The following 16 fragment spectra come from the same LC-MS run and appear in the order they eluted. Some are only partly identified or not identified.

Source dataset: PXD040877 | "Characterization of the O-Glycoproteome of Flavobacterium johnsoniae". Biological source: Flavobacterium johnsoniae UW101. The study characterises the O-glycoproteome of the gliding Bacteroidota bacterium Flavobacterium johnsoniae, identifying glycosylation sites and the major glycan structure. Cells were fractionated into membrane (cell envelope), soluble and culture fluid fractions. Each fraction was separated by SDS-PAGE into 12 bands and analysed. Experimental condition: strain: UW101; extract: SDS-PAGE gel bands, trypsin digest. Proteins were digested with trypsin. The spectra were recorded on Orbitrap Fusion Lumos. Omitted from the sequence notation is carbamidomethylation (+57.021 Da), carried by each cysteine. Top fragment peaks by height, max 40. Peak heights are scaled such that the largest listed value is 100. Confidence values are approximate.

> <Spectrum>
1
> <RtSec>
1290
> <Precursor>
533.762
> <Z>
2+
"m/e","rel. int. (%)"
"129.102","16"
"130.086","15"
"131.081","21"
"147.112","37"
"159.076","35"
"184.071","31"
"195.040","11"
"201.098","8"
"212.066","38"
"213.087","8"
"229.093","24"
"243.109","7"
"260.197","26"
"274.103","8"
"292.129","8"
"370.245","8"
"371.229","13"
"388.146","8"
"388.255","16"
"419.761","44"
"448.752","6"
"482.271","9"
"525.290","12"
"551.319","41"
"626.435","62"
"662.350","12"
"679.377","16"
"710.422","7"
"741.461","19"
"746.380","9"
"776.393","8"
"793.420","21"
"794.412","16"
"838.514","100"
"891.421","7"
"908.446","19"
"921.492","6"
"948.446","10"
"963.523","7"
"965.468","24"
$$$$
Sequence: TGN[Deamidated]NQYQLK (95%)
Molecular formula: C45H71N13O17; Matched intensity: 48%; Backbone bonds with an ion: 8 of 8; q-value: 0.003; Protein match: Uncharacterized protein (Fjoh_0601, A5FMD1); Species: Flavobacterium johnsoniae; Order not fixed by the main ion series: none
Peak identities: y1-H2O (129.102), y1-NH3 (130.086), a2 (131.081), y1 (147.112), b2 (159.076), int NQ (243.109), y2 (260.197), b3 (274.103), int QY (292.129), y3-H2O (370.245), y3-NH3 (371.229), b4 (388.146), y3 (388.255), y4 (551.319), y5-NH3 (662.350), y5 (679.377), y6-NH3 (776.393), y6 (793.420), y7-NH3 (891.421), y7 (908.446), y8-NH3 (948.446), y8 (965.468)

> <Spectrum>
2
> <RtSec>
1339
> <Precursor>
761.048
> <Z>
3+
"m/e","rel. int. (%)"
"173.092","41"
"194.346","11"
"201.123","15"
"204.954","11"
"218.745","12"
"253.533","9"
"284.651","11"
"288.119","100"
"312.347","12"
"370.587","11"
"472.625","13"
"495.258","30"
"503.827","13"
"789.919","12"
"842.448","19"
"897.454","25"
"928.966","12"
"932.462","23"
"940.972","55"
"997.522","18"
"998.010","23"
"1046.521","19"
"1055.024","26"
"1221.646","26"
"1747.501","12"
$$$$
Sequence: TADISNTNTAAHNKPHISFNK (90%)
Molecular formula: C97H153N31O33; Matched intensity: 73%; Backbone bonds with an ion: 8 of 20; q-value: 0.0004; Protein match: T9SS type A sorting domain-containing protein (Fjoh_3777, A5FDD4); Species: Flavobacterium johnsoniae; Termini: one end was not made by the enzyme; Order not fixed by the main ion series: T1-A2, N6-T7, N8-A11, H12-K14, P15-I17, S18-K21
Peak identities: b2 (173.092), int IS (201.123), b3 (288.119), y4 (495.258), y14^2+ (789.919), y7 (842.448), y16^2+ (897.454), y17-NH3^2+ (932.462), y17^2+ (940.972), y18^2+ (997.522), y19-NH3^2+ (1046.521), y19^2+ (1055.024), y10 (1221.646)

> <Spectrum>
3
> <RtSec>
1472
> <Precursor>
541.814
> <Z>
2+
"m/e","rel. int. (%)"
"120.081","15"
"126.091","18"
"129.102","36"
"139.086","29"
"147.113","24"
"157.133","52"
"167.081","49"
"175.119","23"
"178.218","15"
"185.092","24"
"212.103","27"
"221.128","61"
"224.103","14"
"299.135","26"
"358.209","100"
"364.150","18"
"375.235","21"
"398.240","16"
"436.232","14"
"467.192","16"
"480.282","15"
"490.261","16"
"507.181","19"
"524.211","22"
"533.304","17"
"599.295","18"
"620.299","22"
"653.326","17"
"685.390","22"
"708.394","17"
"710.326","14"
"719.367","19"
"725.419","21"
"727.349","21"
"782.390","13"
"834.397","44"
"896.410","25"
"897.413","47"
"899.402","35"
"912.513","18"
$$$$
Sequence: [Acetyl]-KNIVIDPNK (75%) or K[Acetyl]NIVIDPNK (5%)
Peak identities (first sequence): y1-H2O (129.102), y1 (147.113), y3 (358.209), b3 (398.240), b4-NH3 (480.282), precursor-NH3^2+ (533.304), y6 (685.390), b6-NH3 (708.394), b6 (725.419), y8 (912.513)

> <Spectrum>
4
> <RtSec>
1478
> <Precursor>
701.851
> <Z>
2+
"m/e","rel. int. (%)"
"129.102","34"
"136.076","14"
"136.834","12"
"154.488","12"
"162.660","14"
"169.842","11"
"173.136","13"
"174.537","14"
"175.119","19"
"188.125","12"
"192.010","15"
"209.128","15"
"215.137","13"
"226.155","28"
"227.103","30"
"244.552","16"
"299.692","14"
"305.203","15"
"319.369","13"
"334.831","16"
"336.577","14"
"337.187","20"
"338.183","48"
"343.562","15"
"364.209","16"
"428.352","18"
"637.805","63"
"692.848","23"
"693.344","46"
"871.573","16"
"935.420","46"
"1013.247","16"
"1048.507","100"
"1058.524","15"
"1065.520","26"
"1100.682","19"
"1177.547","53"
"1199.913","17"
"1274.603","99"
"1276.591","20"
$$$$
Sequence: KPELSH[Oxidation]DIEYR (70%)
Peak identities: imm Y (136.076), y1 (175.119), b2-NH3 (209.128), b2 (226.155), int PE (227.103), b3-H2O (337.187), y2 (338.183), y10^2+ (637.805), precursor-H2O^2+ (692.848), precursor-NH3^2+ (693.344), y7 (935.420), y8 (1048.507), b9 (1065.520), y9 (1177.547), y10 (1274.603)

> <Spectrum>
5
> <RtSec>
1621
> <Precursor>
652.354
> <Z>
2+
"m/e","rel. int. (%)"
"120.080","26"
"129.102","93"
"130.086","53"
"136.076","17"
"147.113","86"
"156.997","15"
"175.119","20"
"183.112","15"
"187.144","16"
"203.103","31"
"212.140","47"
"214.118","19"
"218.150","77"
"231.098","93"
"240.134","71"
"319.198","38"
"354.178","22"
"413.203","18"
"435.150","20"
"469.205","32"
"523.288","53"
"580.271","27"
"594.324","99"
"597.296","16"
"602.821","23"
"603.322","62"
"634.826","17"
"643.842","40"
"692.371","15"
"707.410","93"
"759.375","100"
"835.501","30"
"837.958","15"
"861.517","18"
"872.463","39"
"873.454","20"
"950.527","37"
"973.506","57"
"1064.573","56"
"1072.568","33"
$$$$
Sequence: [Delta:H(2)C(2)]-VNNDKLAGFTAK (85%)
Matched intensity: 61%; Backbone bonds with an ion: 9 of 11; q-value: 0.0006; Protein match: Electron transfer flavoprotein, alpha subunit (Fjoh_1473, A5FJW0); Species: Flavobacterium johnsoniae; Order not fixed by the main ion series: V1-N2, G8-F9
Peak identities: imm F (120.080), y1-H2O (129.102), y1-NH3 (130.086), y1 (147.113), a2 (212.140), y2 (218.150), b2 (240.134), y3 (319.198), b3 (354.178), b4 (469.205), y5 (523.288), b5-NH3 (580.271), y6 (594.324), b5 (597.296), precursor-NH3^2+ (643.842), b6-H2O (692.371), y7 (707.410), y8 (835.501), y9 (950.527), y10 (1064.573)

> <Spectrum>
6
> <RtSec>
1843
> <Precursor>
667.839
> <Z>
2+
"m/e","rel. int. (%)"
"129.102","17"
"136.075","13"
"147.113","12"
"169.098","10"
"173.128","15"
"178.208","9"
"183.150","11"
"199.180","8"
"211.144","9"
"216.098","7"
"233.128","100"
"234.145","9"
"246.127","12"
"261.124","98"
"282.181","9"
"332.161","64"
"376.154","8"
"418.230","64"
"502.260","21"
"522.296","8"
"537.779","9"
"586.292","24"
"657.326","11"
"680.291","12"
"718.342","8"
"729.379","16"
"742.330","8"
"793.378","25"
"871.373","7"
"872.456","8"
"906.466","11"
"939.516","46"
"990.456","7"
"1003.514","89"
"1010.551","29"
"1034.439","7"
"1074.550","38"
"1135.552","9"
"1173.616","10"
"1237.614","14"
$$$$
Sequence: PYAPILM[Oxidation]DPSSK (99%)
Molecular formula: C60H95N13O19S; Matched intensity: 86%; Backbone bonds with an ion: 9 of 11; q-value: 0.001; Protein match: Branched-chain-amino-acid aminotransferase (Fjoh_4770, A5FAK5); Species: Flavobacterium johnsoniae; Order not fixed by the main ion series: M7-D8, P9-S10
Peak identities: y1-H2O (129.102), imm Y (136.075), y1 (147.113), int AP (169.098), int PI-CO (183.150), int PI (211.144), a2 (233.128), y2 (234.145), b2 (261.124), int API (282.181), b3 (332.161), int LM[Oxidation]D (376.154), y4 (418.230), y9^2+ (502.260), y10^2+ (537.779), int PILM[Oxidation]D (586.292), y6 (680.291), y7-CH4SO (729.379), y7 (793.378), y8 (906.466), y9-CH4SO (939.516), y9 (1003.514), y10-CH4SO (1010.551), y10 (1074.550), y11-CH4SO (1173.616), y11 (1237.614)

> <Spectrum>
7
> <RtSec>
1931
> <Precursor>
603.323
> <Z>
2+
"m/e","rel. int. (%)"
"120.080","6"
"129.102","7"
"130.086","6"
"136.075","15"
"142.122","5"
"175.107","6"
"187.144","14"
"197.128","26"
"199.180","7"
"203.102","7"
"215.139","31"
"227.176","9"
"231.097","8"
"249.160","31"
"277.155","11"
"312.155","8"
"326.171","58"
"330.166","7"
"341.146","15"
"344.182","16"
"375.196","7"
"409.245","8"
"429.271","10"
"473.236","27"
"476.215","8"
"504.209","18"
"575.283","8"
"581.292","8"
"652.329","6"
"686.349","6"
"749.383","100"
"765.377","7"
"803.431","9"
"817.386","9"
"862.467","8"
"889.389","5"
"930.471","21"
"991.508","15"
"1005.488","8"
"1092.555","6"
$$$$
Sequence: no reliable match

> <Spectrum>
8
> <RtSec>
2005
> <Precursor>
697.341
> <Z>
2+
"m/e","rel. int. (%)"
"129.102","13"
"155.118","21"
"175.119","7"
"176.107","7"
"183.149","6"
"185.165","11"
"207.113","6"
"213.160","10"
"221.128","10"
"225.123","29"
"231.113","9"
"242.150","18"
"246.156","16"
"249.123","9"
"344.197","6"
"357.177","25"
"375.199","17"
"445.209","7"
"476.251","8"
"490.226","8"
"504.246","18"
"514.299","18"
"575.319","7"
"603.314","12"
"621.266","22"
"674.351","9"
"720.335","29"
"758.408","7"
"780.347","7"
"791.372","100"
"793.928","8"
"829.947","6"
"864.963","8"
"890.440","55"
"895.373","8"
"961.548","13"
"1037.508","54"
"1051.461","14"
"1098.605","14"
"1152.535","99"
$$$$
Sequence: [Delta:H(2)C(2)]-SKDFVAVMDEAR (75%)
Peak identities: y1 (175.119), b2-NH3 (225.123), b2 (242.150), y2 (246.156), b3 (357.177), y3 (375.199), a4 (476.251), y4 (490.226), b4 (504.246), a5 (575.319), b5 (603.314), y5 (621.266), b6 (674.351), y6 (720.335), y7 (791.372), y8 (890.440), y9 (1037.508), y10 (1152.535)

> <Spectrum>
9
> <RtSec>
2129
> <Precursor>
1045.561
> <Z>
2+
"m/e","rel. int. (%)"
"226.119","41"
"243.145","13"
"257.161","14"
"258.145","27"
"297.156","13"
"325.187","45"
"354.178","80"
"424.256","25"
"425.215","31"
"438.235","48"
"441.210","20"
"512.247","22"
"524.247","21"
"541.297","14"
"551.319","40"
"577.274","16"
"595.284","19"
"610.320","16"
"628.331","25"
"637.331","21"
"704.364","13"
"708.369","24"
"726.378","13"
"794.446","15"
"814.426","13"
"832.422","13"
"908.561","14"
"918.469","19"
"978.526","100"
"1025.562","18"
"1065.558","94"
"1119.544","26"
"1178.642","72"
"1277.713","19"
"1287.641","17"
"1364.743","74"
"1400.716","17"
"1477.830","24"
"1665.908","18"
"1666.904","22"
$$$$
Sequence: APQQSTISVISPSGSVIYQK (99%)
Molecular formula: C92H152N24O31; Matched intensity: 73%; Backbone bonds with an ion: 12 of 19; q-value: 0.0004; Protein match: cellulase (Fjoh_1022, A5FL64); Species: Flavobacterium johnsoniae; Termini: one end was not made by the enzyme; Order not fixed by the main ion series: A1-Q3, P12-S13, G14-V16, Y18-K20
Peak identities: int PQ (226.119), y2-H2O (257.161), y2-NH3 (258.145), b3 (297.156), int PQQ (354.178), b4 (425.215), y3 (438.235), int PQQS (441.210), b5 (512.247), int PSGSVI (541.297), y4 (551.319), b6-H2O (595.284), b7-H2O (708.369), b7 (726.378), y7 (794.446), y9 (978.526), b10 (1025.562), y10 (1065.558), y11 (1178.642), y12 (1277.713), y13 (1364.743), y14 (1477.830), y16 (1665.908), y16 M+1 (1666.904)

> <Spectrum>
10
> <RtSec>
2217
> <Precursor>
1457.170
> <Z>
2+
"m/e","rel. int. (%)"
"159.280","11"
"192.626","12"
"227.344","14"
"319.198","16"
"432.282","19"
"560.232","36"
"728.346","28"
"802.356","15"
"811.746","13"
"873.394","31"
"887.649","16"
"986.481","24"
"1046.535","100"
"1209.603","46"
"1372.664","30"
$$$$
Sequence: SKDNDIEAINYDYYYPTESAEITAK (90%)
Molecular formula: C129H189N29O48; Matched intensity: 77%; Backbone bonds with an ion: 9 of 24; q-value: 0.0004; Protein match: Hypothetical lipoprotein (Fjoh_4803, A5FAG0); Species: Flavobacterium johnsoniae; Termini: one end was not made by the enzyme; Order not fixed by the main ion series: S1-D5, I6-E7, N10-Y13, P16-E21, T23-K25
Peak identities: y3 (319.198), y4 (432.282), b5 (560.232), b7 (802.356), b8 (873.394), b9 (986.481), y10 (1046.535), y11 (1209.603), y12 (1372.664)

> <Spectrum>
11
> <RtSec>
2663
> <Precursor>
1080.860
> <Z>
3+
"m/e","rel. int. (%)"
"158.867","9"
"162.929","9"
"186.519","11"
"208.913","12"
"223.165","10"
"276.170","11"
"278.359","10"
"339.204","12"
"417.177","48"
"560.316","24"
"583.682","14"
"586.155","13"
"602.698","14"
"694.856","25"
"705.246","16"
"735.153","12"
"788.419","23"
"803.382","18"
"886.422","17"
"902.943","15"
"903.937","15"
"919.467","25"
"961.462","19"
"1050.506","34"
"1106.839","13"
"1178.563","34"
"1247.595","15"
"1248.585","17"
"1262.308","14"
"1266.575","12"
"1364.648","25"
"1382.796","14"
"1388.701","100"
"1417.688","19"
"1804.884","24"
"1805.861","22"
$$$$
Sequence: EPASHWITGTQGVAPGFDPLQMMIDEAGKR via the M+1 peak (90%)
Molecular formula: C142H219N39O44S2; Matched intensity: 63%; Backbone bonds with an ion: 8 of 29; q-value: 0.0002; Protein match: Glycosyl hydrolase-like 10 domain-containing protein (Fjoh_4809, A5FAG6); Species: Flavobacterium johnsoniae; Order not fixed by the main ion series: E1-V13, P15-D18, P19-L20, I24-D25, E26-R30
Peak identities: int PLQ (339.204), int PGFD (417.177), y5 (560.316), y12^2+ (694.856), y7 (788.419), b7-H2O (803.382), y16^2+ (902.943), y8 (919.467), b9-H2O (961.462), y9 (1050.506), y10 (1178.563), b12-H2O (1247.595), b13 (1364.648), y12 (1388.701), b14-H2O (1417.688), y16 (1804.884)

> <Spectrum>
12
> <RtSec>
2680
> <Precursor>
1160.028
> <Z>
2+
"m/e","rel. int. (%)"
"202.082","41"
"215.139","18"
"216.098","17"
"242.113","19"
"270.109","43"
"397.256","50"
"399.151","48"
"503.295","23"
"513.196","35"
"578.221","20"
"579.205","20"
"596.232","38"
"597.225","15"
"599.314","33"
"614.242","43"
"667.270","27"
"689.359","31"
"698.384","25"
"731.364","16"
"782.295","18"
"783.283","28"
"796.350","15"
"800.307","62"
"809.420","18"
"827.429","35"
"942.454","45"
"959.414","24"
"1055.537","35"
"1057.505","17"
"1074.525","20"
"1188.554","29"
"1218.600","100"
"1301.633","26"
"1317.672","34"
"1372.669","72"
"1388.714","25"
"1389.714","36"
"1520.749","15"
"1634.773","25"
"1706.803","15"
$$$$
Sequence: [Delta:H(2)C(2)]-ENENTADMAVYIDEVSDHLK (90%)
Matched intensity: 67%; Backbone bonds with an ion: 15 of 19; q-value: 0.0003; Protein match: Candidate beta-glycosidase glycoside hydrolase family 5 (Fjoh_1905, A5FIN0); Species: Flavobacterium johnsoniae; Order not fixed by the main ion series: E1-N2, S16-D17, H18-K20
Peak identities: int NT (216.098), a2 (242.113), b2 (270.109), y3 (397.256), b3 (399.151), b4 (513.196), b5-H2O (596.232), y5 (599.314), b5 (614.242), b6-H2O (667.270), y6 (698.384), b7-H2O (782.295), b7-NH3 (783.283), b7 (800.307), y7-H2O (809.420), y7 (827.429), y8 (942.454), y9 (1055.537), y10 (1218.600), y11 (1317.672), y12 (1388.714), y12 M+1 (1389.714), y14 (1634.773)

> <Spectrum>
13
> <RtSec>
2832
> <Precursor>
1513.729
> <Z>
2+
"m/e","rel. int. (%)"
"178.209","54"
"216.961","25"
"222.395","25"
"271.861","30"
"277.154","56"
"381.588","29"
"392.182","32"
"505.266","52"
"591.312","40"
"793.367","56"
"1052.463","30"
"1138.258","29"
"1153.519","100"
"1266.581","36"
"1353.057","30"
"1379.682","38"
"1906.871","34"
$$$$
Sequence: IYIDLSQYASSNQYLISCLSDSQASAK via the M+1 peak (90%)
Molecular formula: C131H205N33O47S; Matched intensity: 54%; Backbone bonds with an ion: 6 of 26; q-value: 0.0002; Protein match: Two component regulator three Y domain protein (Fjoh_0602, A5FMD2); Species: Flavobacterium johnsoniae; Order not fixed by the main ion series: I1-Y2, I3-D4, L5-Y14, S17-L19, S20-D21, S22-K27
Peak identities: b2 (277.154), int YID (392.182), b4 (505.266), y6 (591.312), y8 (793.367), y11 (1153.519), y13 (1379.682)

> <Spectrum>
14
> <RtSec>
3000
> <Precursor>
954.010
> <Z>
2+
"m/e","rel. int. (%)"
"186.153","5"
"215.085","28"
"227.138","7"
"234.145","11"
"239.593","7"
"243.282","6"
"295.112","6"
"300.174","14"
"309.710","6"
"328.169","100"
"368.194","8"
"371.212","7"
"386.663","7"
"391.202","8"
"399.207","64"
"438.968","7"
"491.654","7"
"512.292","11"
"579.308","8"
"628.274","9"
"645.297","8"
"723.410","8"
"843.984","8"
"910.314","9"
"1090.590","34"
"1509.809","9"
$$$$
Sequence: [Delta:H(2)C(2)]-MGLALGFTPGNVNYIVSK (40%)
Peak identities: b2 (215.085), y2 (234.145), a3 (300.174), b3 (328.169), int PGNV (368.194), a4 (371.212), b4 (399.207), b5 (512.292), int PGNVNY (645.297), y6 (723.410), y10 (1090.590)

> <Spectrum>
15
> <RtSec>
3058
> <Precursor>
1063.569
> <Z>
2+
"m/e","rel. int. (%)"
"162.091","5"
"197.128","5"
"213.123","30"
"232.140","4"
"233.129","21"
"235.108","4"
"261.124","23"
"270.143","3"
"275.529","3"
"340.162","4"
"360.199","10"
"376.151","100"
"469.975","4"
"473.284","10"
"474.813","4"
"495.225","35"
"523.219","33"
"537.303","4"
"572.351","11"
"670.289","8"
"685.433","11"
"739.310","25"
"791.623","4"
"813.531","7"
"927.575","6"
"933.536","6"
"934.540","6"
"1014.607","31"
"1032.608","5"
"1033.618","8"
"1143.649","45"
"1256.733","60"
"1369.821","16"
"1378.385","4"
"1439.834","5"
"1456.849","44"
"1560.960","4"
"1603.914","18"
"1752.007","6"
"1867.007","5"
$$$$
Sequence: [Delta:H(2)C(2)]-YADFFSIIESNKLVIQGR (85%)
Matched intensity: 83%; Backbone bonds with an ion: 15 of 17; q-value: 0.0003; Protein match: T9SS C-terminal target domain-containing protein (Fjoh_2703, A5FGD6); Species: Flavobacterium johnsoniae; Order not fixed by the main ion series: Y1-A2, G17-R18
Peak identities: a1 (162.091), y2 (232.140), a2 (233.129), int FS (235.108), b2 (261.124), y3 (360.199), b3 (376.151), y4 (473.284), a4 (495.225), b4 (523.219), y5 (572.351), b5 (670.289), y6 (685.433), b6-H2O (739.310), y7 (813.531), y8 (927.575), y9 (1014.607), y10 (1143.649), y11 (1256.733), y12 (1369.821), y13-NH3 (1439.834), y13 (1456.849), y14 (1603.914)

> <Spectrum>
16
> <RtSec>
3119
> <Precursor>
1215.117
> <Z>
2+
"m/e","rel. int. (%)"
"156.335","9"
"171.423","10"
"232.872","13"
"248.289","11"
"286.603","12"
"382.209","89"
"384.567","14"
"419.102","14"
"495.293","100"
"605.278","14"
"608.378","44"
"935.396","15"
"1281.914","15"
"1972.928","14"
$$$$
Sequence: no confident match